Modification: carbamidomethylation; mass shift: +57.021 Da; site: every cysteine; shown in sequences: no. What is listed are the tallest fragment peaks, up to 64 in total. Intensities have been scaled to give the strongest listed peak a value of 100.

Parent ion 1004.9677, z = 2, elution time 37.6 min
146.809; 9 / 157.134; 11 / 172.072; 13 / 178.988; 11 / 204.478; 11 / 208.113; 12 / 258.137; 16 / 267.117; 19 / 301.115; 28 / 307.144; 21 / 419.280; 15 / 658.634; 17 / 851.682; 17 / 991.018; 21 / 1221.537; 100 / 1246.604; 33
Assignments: 172.072: b(2), 301.115: b(3), 1221.537: y(12)
Putative peptide: NGELFQVPFGDVSANDDGK
Confidence: tentative
Observed mass: 2007.921 Da

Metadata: The sample: organism: Helicobacter pylori. Digest: trypsin.